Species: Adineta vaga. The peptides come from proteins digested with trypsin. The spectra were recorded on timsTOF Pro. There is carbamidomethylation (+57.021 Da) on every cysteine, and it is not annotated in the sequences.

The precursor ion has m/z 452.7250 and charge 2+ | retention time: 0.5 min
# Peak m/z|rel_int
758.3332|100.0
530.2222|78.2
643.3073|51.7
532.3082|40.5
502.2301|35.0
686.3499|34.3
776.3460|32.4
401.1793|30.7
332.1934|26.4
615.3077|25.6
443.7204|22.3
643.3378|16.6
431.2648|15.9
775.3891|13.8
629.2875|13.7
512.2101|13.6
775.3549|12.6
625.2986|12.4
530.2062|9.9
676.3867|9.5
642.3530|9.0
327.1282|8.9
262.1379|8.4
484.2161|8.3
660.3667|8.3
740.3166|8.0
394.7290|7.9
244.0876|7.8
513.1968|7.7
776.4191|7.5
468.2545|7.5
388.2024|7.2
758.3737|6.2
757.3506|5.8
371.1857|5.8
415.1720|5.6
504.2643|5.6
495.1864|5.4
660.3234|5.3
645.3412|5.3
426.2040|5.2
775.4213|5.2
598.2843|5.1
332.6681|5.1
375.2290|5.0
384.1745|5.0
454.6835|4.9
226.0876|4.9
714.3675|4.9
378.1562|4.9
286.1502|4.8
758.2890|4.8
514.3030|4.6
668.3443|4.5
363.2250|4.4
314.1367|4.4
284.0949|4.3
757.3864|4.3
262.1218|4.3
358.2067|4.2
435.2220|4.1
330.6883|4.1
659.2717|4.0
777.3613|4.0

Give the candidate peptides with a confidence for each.
ERDELDK (confidence 0.98)

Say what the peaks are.
| m/z | ion |
|---|---|
| 262.1379 | y2 |
| 286.1502 | b2 |
| 375.2290 | y3 |
| 388.2024 | y6++ |
| 401.1793 | b3 |
| 443.7204 | p-H2O++ |
| 502.2301 | a4 |
| 504.2643 | y4 |
| 512.2101 | b4-H2O |
| 513.1968 | b4-NH3 |
| 530.2222 | b4 |
| 615.3077 | a5 |
| 625.2986 | b5-H2O |
| 643.3073 | b5 |
| 740.3166 | b6-H2O |
| 757.3864 | y6-H2O |
| 758.3332 | b6 |
| 758.3737 | y6-NH3 |
| 775.3891 | y6 |

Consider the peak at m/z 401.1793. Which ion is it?
It is b3 at m/z 401.1793: the first 3 residues (ERD), charge 1+.

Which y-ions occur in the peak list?
y2, y3, y4 and y6.